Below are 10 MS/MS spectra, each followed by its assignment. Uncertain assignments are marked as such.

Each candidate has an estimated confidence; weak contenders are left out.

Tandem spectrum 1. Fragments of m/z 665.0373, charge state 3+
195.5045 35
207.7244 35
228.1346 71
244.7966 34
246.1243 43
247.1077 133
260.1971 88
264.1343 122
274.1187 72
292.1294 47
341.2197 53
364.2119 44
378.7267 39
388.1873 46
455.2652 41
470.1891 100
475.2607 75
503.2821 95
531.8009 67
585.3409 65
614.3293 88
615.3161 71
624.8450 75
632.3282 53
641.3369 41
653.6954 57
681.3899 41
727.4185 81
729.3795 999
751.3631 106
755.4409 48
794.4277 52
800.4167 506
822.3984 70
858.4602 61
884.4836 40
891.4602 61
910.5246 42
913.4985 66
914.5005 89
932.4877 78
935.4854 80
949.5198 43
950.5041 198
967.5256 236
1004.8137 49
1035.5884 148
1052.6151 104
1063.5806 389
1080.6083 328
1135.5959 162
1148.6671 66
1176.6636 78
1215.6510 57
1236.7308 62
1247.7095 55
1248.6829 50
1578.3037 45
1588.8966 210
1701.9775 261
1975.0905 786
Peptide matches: no confident match

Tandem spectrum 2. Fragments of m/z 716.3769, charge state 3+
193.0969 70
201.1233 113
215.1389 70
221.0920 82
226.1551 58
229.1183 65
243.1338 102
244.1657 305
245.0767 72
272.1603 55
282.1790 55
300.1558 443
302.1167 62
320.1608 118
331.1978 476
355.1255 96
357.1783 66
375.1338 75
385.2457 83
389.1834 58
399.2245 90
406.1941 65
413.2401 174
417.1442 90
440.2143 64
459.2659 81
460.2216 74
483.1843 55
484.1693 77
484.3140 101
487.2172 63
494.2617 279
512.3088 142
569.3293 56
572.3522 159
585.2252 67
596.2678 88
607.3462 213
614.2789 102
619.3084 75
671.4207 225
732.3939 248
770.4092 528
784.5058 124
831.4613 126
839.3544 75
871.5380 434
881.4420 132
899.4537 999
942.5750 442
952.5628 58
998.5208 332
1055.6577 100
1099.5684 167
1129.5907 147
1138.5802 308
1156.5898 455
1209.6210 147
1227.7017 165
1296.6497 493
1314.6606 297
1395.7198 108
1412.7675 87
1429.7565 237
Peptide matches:
1. LGELVGYVSAGTVEYLYSPK as its M+2 isotope (almost certain)
Explained peaks:
193.0969 70 internal GY-CO
201.1233 113 internal TV
215.1389 70 internal EL-CO
221.0920 82 internal GY
226.1551 58 y2-H2O
229.1183 65 internal VE
243.1338 102 internal EL
244.1657 305 y2
245.0767 72 none
272.1603 55 a3
282.1790 55 none
300.1558 443 b3
302.1167 62 none
320.1608 118 internal VGY
331.1978 476 y3
355.1255 96 none
357.1783 66 none
375.1338 75 none
385.2457 83 a4
389.1834 58 none
399.2245 90 internal GELV
406.1941 65 none
413.2401 174 b4
417.1442 90 none
440.2143 64 none
459.2659 81 none
460.2216 74 none
483.1843 55 none
484.1693 77 none
484.3140 101 a5
487.2172 63 none
494.2617 279 y4
512.3088 142 b5
569.3293 56 b6
572.3522 159 none
585.2252 67 none
596.2678 88 none
607.3462 213 y5
614.2789 102 none
619.3084 75 none
671.4207 225 none
732.3939 248 b7
770.4092 528 y6
784.5058 124 none
831.4613 126 b8
839.3544 75 none
871.5380 434 none
881.4420 132 y7-H2O
899.4537 999 y7
942.5750 442 none
952.5628 58 none
998.5208 332 y8
1055.6577 100 none
1099.5684 167 y9
1129.5907 147 b12-H2O
1138.5802 308 y10-H2O
1156.5898 455 y10
1209.6210 147 y11-H2O
1227.7017 165 none
1296.6497 493 y12-H2O
1314.6606 297 y12
1395.7198 108 y13-H2O
1412.7675 87 none
1429.7565 237 none

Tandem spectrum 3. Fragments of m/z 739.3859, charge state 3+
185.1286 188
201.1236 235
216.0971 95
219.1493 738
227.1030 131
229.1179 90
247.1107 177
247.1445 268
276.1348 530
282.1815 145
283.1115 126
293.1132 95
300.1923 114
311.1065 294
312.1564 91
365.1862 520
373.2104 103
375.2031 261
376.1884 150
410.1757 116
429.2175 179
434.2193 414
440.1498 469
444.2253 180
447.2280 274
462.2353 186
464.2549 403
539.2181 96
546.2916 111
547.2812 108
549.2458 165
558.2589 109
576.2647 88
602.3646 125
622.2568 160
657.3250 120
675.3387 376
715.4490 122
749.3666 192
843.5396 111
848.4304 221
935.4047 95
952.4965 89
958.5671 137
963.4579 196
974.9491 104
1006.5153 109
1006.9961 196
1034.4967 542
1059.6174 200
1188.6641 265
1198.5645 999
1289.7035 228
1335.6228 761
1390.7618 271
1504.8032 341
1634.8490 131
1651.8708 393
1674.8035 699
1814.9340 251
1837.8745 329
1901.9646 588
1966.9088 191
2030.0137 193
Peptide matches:
1. ALQSYFNTTETDKLNLSIR as its M+2 isotope (almost certain)
Explained peaks:
185.1286 188 b2
201.1236 235 none
216.0971 95 none
219.1493 738 none
227.1030 131 none
229.1179 90 none
247.1107 177 none
247.1445 268 none
276.1348 530 none
282.1815 145 none
283.1115 126 none
293.1132 95 none
300.1923 114 none
311.1065 294 none
312.1564 91 none
365.1862 520 none
373.2104 103 none
375.2031 261 none
376.1884 150 none
410.1757 116 none
429.2175 179 none
434.2193 414 none
440.1498 469 none
444.2253 180 none
447.2280 274 none
462.2353 186 none
464.2549 403 none
539.2181 96 none
546.2916 111 none
547.2812 108 none
549.2458 165 none
558.2589 109 none
576.2647 88 none
602.3646 125 y5
622.2568 160 none
657.3250 120 none
675.3387 376 none
715.4490 122 y6
749.3666 192 none
843.5396 111 y7
848.4304 221 none
935.4047 95 none
952.4965 89 none
958.5671 137 y8
963.4579 196 none
974.9491 104 none
1006.5153 109 y17-H2O++
1006.9961 196 y17-NH3++
1034.4967 542 none
1059.6174 200 y9
1188.6641 265 y10
1198.5645 999 none
1289.7035 228 y11
1335.6228 761 none
1390.7618 271 y12
1504.8032 341 y13
1634.8490 131 y14-NH3
1651.8708 393 y14
1674.8035 699 none
1814.9340 251 y15
1837.8745 329 none
1901.9646 588 y16
1966.9088 191 none
2030.0137 193 y17

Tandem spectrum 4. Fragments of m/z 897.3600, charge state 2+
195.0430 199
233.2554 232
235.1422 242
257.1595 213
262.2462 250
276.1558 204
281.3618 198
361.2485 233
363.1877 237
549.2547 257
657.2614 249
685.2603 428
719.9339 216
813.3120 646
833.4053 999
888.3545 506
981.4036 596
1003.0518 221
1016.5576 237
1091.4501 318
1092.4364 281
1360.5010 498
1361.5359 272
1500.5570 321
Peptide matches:
1. (fo)-QFEDHQSSEEDASEK (highly likely)
Explained peaks:
195.0430 199 none
233.2554 232 none
235.1422 242 none
257.1595 213 none
262.2462 250 none
276.1558 204 y2
281.3618 198 none
361.2485 233 none
363.1877 237 y3
549.2547 257 y5
657.2614 249 a5
685.2603 428 b5
719.9339 216 none
813.3120 646 b6
833.4053 999 none
888.3545 506 parent-H2O++
981.4036 596 y9
1003.0518 221 none
1016.5576 237 none
1091.4501 318 y10-H2O
1092.4364 281 y10-NH3
1360.5010 498 b11
1361.5359 272 y12
1500.5570 321 b13-H2O

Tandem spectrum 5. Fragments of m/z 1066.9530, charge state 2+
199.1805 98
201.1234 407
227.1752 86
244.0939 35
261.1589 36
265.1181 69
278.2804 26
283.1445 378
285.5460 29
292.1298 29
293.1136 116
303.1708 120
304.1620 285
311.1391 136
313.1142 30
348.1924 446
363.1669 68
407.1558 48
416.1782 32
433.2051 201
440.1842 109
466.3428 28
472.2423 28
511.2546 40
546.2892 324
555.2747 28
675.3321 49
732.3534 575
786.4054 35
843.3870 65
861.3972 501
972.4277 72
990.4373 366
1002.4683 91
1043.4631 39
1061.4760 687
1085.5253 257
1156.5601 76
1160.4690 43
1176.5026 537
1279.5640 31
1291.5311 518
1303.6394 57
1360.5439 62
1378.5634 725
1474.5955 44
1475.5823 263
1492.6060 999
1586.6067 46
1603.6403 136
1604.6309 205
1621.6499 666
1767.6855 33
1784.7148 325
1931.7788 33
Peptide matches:
1. SLFYENSDDAEEGEIEER as its M+1 isotope (almost certain)
Explained peaks:
199.1805 98 none
201.1234 407 b2
227.1752 86 none
244.0939 35 internal EN
261.1589 36 internal LF
265.1181 69 internal YE-CO
278.2804 26 none
283.1445 378 internal FY-CO
285.5460 29 none
292.1298 29 none
293.1136 116 internal YE
303.1708 120 none
304.1620 285 y2
311.1391 136 internal FY
313.1142 30 none
348.1924 446 b3
363.1669 68 none
407.1558 48 internal YEN
416.1782 32 y3-NH3
433.2051 201 y3
440.1842 109 internal FYE
466.3428 28 none
472.2423 28 none
511.2546 40 b4
546.2892 324 y4
555.2747 28 none
675.3321 49 y5
732.3534 575 y6
786.4054 35 none
843.3870 65 y7-H2O
861.3972 501 y7
972.4277 72 y8-H2O
990.4373 366 y8
1002.4683 91 none
1043.4631 39 y9-H2O
1061.4760 687 y9
1085.5253 257 none
1156.5601 76 none
1160.4690 43 none
1176.5026 537 y10
1279.5640 31 none
1291.5311 518 y11
1303.6394 57 none
1360.5439 62 y12-H2O
1378.5634 725 y12
1474.5955 44 y13-H2O
1475.5823 263 y13-NH3
1492.6060 999 y13
1586.6067 46 b14
1603.6403 136 y14-H2O
1604.6309 205 y14-NH3
1621.6499 666 y14
1767.6855 33 y15-NH3
1784.7148 325 y15
1931.7788 33 y16

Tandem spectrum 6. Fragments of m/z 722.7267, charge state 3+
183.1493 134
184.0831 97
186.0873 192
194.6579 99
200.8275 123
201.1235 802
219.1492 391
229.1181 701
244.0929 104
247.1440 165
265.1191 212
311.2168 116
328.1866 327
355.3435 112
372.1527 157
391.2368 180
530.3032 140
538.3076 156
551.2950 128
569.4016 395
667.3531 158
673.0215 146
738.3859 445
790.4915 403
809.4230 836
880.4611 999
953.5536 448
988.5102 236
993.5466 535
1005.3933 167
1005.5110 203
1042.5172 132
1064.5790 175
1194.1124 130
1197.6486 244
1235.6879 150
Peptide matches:
1. DIVFVQQTGLALAAAEFLMK as its M+1 isotope (almost certain)
Explained peaks:
183.1493 134 none
184.0831 97 none
186.0873 192 none
194.6579 99 none
200.8275 123 none
201.1235 802 a2
219.1492 391 internal VF-CO
229.1181 701 b2
244.0929 104 none
247.1440 165 internal VF
265.1191 212 none
311.2168 116 none
328.1866 327 b3
355.3435 112 none
372.1527 157 none
391.2368 180 y3
530.3032 140 none
538.3076 156 y4
551.2950 128 none
569.4016 395 none
667.3531 158 y5
673.0215 146 none
738.3859 445 y6
790.4915 403 none
809.4230 836 y7
880.4611 999 y8
953.5536 448 none
988.5102 236 b9
993.5466 535 y9
1005.3933 167 none
1005.5110 203 none
1042.5172 132 none
1064.5790 175 y10
1194.1124 130 none
1197.6486 244 none
1235.6879 150 none

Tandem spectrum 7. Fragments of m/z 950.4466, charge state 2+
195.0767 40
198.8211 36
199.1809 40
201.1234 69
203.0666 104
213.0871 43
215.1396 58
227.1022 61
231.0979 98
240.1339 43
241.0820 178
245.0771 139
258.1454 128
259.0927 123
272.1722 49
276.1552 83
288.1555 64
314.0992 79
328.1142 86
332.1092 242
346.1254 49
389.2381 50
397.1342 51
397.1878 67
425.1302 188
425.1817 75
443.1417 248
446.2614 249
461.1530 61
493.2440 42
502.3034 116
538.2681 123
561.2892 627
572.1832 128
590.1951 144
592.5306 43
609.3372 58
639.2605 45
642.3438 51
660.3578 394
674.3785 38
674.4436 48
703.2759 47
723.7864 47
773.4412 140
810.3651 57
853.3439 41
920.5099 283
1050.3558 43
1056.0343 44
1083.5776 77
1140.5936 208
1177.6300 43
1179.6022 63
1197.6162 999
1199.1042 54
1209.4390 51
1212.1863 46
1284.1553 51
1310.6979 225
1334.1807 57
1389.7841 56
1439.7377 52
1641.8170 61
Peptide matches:
1. EESDEIGGYFIVN(deam)GIEK (almost certain)
Explained peaks:
195.0767 40 none
198.8211 36 none
199.1809 40 none
201.1234 69 none
203.0666 104 internal SD
213.0871 43 none
215.1396 58 none
227.1022 61 none
231.0979 98 a2
240.1339 43 none
241.0820 178 b2-H2O
245.0771 139 internal DE
258.1454 128 y2-H2O
259.0927 123 b2
272.1722 49 none
276.1552 83 y2
288.1555 64 none
314.0992 79 internal ESD-H2O
328.1142 86 b3-H2O
332.1092 242 internal ESD
346.1254 49 b3
389.2381 50 y3
397.1342 51 none
397.1878 67 none
425.1302 188 none
425.1817 75 internal GGYF
443.1417 248 b4-H2O
446.2614 249 y4
461.1530 61 b4
493.2440 42 none
502.3034 116 none
538.2681 123 none
561.2892 627 y5
572.1832 128 b5-H2O
590.1951 144 b5
592.5306 43 none
609.3372 58 none
639.2605 45 none
642.3438 51 y6-H2O
660.3578 394 y6
674.3785 38 none
674.4436 48 none
703.2759 47 b6
723.7864 47 none
773.4412 140 y7
810.3651 57 none
853.3439 41 none
920.5099 283 y8
1050.3558 43 none
1056.0343 44 none
1083.5776 77 y9
1140.5936 208 y10
1177.6300 43 none
1179.6022 63 y11-H2O
1197.6162 999 y11
1199.1042 54 none
1209.4390 51 none
1212.1863 46 none
1284.1553 51 none
1310.6979 225 y12
1334.1807 57 none
1389.7841 56 none
1439.7377 52 y13
1641.8170 61 y15

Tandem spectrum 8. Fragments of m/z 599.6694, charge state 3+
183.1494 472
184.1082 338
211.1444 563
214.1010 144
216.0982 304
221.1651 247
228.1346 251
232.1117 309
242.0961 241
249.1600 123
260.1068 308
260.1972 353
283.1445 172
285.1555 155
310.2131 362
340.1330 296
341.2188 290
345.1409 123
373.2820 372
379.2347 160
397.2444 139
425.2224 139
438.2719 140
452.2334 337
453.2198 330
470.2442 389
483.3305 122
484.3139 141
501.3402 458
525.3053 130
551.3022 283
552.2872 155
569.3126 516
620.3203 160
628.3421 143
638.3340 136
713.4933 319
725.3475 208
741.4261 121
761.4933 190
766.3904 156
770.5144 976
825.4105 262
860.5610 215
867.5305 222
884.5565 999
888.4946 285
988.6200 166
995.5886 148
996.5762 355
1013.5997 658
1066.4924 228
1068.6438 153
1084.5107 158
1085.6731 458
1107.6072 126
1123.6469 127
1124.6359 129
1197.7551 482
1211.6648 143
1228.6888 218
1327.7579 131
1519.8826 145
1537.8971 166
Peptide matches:
1. QMPLVSQENGIVQLLK (almost certain)
Explained peaks:
183.1494 472 internal PL-CO
184.1082 338 none
211.1444 563 internal PL
214.1010 144 none
216.0982 304 internal SQ
221.1651 247 none
228.1346 251 internal VQ
232.1117 309 a2
242.0961 241 b2-H2O
249.1600 123 none
260.1068 308 b2
260.1972 353 y2
283.1445 172 none
285.1555 155 internal NGI
310.2131 362 internal PLV
340.1330 296 b3-NH3
341.2188 290 internal IVQ
345.1409 123 internal SQE
373.2820 372 y3
379.2347 160 none
397.2444 139 internal PLVS
425.2224 139 none
438.2719 140 none
452.2334 337 b4-H2O
453.2198 330 b4-NH3
470.2442 389 b4
483.3305 122 y4-H2O
484.3139 141 y4-NH3
501.3402 458 y4
525.3053 130 internal PLVSQ
551.3022 283 b5-H2O
552.2872 155 b5-NH3
569.3126 516 b5
620.3203 160 none
628.3421 143 none
638.3340 136 b6-H2O
713.4933 319 y6
725.3475 208 none
741.4261 121 none
761.4933 190 none
766.3904 156 b7-H2O
770.5144 976 y7
825.4105 262 none
860.5610 215 none
867.5305 222 y8-NH3
884.5565 999 y8
888.4946 285 none
988.6200 166 none
995.5886 148 y9-H2O
996.5762 355 y9-NH3
1013.5997 658 y9
1066.4924 228 b10-H2O
1068.6438 153 none
1084.5107 158 b10
1085.6731 458 none
1107.6072 126 none
1123.6469 127 y10-H2O
1124.6359 129 y10-NH3
1197.7551 482 none
1211.6648 143 y11-NH3
1228.6888 218 y11
1327.7579 131 y12
1519.8826 145 y14-H2O
1537.8971 166 y14

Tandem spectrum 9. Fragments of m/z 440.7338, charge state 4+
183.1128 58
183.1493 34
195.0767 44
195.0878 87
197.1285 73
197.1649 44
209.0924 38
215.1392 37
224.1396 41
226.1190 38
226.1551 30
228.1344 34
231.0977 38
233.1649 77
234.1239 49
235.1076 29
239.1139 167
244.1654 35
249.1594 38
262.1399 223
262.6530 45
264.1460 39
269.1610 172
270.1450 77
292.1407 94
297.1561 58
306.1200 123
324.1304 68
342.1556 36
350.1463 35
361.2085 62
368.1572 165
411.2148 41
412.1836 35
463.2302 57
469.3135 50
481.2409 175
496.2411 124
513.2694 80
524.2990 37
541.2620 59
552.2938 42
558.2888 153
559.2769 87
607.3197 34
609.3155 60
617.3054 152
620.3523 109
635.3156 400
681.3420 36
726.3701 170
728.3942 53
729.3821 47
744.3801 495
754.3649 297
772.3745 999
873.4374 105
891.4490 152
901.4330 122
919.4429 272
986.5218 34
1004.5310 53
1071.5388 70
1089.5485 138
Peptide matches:
1. HTELPGHFIGLNT(-h2o)VDK (highly likely)
Explained peaks:
183.1128 58 internal T(-h2o)V
183.1493 34 none
195.0767 44 none
195.0878 87 internal GH
197.1285 73 none
197.1649 44 none
209.0924 38 none
215.1392 37 none
224.1396 41 none
226.1190 38 none
226.1551 30 none
228.1344 34 internal LN
231.0977 38 internal TE
233.1649 77 none
234.1239 49 none
235.1076 29 none
239.1139 167 b2
244.1654 35 none
249.1594 38 none
262.1399 223 y2
262.6530 45 none
264.1460 39 none
269.1610 172 none
270.1450 77 none
292.1407 94 internal PGH
297.1561 58 internal NT(-h2o)V
306.1200 123 none
324.1304 68 none
342.1556 36 internal GHF
350.1463 35 b3-H2O
361.2085 62 y3
368.1572 165 b3
411.2148 41 none
412.1836 35 internal NT(-h2o)VD
463.2302 57 b4-H2O
469.3135 50 none
481.2409 175 b4
496.2411 124 none
513.2694 80 none
524.2990 37 none
541.2620 59 y5-NH3
552.2938 42 internal PGHFI
558.2888 153 y5
559.2769 87 none
607.3197 34 a6
609.3155 60 internal PGHFIG
617.3054 152 b6-H2O
620.3523 109 none
635.3156 400 b6
681.3420 36 none
726.3701 170 none
728.3942 53 y7
729.3821 47 none
744.3801 495 a7
754.3649 297 b7-H2O
772.3745 999 b7
873.4374 105 none
891.4490 152 a8
901.4330 122 b8-H2O
919.4429 272 b8
986.5218 34 none
1004.5310 53 none
1071.5388 70 b10-H2O
1089.5485 138 b10

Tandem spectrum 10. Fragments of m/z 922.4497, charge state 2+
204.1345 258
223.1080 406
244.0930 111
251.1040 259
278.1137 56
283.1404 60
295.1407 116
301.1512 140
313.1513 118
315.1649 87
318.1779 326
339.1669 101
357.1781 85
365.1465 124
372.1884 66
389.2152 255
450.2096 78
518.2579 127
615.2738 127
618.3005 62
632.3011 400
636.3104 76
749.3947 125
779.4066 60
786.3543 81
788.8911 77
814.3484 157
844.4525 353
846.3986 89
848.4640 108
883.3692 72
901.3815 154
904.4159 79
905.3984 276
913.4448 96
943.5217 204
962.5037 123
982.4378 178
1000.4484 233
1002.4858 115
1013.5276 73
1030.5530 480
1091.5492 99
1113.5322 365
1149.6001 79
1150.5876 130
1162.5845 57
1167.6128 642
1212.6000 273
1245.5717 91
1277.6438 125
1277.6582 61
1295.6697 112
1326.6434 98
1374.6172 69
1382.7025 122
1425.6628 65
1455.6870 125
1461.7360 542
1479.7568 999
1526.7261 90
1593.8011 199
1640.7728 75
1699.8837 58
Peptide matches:
1. SYNPSQHSVLVNEANGK (almost certain)
Explained peaks:
204.1345 258 y2
223.1080 406 a2
244.0930 111 internal NE
251.1040 259 b2
278.1137 56 internal YN
283.1404 60 none
295.1407 116 internal PSQ-H2O
301.1512 140 y3-NH3
313.1513 118 internal PSQ
315.1649 87 none
318.1779 326 y3
339.1669 101 none
357.1781 85 none
365.1465 124 b3
372.1884 66 y4-NH3
389.2152 255 y4
450.2096 78 internal PSQH
518.2579 127 y5
615.2738 127 y6-NH3
618.3005 62 none
632.3011 400 y6
636.3104 76 internal PSQHSV
749.3947 125 none
779.4066 60 none
786.3543 81 a7
788.8911 77 y15-NH3++
814.3484 157 b7
844.4525 353 y8
846.3986 89 none
848.4640 108 none
883.3692 72 b8-H2O
901.3815 154 b8
904.4159 79 none
905.3984 276 none
913.4448 96 parent-H2O++
943.5217 204 y9
962.5037 123 none
982.4378 178 b9-H2O
1000.4484 233 b9
1002.4858 115 none
1013.5276 73 y10-NH3
1030.5530 480 y10
1091.5492 99 none
1113.5322 365 b10
1149.6001 79 y11-H2O
1150.5876 130 y11-NH3
1162.5845 57 none
1167.6128 642 y11
1212.6000 273 b11
1245.5717 91 none
1277.6438 125 none
1277.6582 61 y12-H2O
1295.6697 112 y12
1326.6434 98 b12
1374.6172 69 none
1382.7025 122 y13
1425.6628 65 none
1455.6870 125 b13
1461.7360 542 y14-H2O
1479.7568 999 y14
1526.7261 90 b14
1593.8011 199 y15
1640.7728 75 b15
1699.8837 58 none

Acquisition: Sample source (organism): Saccharomyces cerevisiae. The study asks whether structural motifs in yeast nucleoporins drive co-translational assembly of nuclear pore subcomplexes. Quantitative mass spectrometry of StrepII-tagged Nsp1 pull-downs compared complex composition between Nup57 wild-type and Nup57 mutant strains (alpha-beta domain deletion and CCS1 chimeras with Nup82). Strep-Tactin affinity pull-down eluates reduced (TCEP), alkylated (IAA), S-trap tryptic digestion, OASIS desalting; nano-LC C18 (50 cm) 90 min gradient, data-dependent HCD on Orbitrap Fusion Lumos. Proteins were cut into peptides with trypsin. Data were collected on Orbitrap Fusion Lumos. Fragment peaks have been charge-reduced to 1+ wherever their charge could be determined.